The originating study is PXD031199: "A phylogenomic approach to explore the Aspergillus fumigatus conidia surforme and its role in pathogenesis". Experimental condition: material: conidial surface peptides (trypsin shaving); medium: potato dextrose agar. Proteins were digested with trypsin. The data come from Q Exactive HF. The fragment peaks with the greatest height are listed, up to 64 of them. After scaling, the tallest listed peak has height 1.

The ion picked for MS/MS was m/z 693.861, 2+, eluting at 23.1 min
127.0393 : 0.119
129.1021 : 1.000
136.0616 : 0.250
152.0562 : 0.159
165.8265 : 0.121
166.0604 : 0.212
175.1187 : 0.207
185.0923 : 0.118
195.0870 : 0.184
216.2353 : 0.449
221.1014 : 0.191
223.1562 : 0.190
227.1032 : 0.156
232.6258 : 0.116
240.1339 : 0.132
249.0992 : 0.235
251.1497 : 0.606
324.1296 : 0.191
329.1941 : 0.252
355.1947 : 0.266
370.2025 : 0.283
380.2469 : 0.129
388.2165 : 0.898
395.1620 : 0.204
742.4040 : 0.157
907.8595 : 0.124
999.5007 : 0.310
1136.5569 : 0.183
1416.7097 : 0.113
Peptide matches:
1) LHHGEAPEKPGSK - good
Elemental formula: C60H95N19O19 | Calculated mass: 1385.7052 Da | Bond coverage: 4 of 12 | Precursor neutral mass: 1385.707 Da | Residues whose order the peaks leave open: L1-H2, G4-A6, P7-K9, P10-K13
Fragment annotation:
* 129.1021 = y(1)-H2O
* 223.1562 = a(2)
* 251.1497 = b(2)
* 324.1296 = HGE internal
* 355.1947 = PEK internal
* 370.2025 = b(3)-H2O
* 388.2165 = b(3)
* 742.4040 = y(7)
* 999.5007 = b(9)
* 1136.5569 = y(11)